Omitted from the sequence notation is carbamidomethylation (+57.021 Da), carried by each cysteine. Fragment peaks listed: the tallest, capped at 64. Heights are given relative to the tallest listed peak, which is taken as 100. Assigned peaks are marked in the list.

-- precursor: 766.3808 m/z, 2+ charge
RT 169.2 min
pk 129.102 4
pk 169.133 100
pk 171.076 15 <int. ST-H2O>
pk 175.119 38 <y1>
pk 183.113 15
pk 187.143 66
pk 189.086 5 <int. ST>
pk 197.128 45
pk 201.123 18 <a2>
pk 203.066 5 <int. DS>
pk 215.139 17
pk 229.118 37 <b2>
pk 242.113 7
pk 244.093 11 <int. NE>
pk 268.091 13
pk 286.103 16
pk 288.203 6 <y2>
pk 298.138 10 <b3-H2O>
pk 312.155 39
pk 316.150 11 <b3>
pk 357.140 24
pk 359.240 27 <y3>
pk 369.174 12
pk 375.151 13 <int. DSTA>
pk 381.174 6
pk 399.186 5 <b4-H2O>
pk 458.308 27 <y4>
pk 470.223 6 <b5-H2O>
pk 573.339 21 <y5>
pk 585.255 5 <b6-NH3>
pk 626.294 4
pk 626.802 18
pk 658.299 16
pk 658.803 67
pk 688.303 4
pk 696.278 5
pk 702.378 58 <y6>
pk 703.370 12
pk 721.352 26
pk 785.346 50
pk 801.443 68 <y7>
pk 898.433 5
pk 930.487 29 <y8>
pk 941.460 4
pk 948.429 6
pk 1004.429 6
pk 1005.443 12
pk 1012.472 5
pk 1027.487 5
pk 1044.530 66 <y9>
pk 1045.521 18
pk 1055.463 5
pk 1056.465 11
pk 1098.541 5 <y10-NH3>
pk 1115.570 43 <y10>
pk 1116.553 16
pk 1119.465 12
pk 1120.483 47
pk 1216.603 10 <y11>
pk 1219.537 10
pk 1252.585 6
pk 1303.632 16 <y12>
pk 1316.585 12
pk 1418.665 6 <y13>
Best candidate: IDSTANEVEDVAIR - secure
Modified residues: none; Precursor error: -3.6 ppm; Share of listed intensity explained: 43%; Bonds covered: 13 of 13; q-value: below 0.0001; Order taken from the database: none

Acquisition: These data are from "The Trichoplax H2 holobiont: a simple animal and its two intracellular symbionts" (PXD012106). The sample comes from Trichoplax sp. H2. Digestion: trypsin. The measurements used Q Exactive as the mass spectrometer and HCD for fragmentation.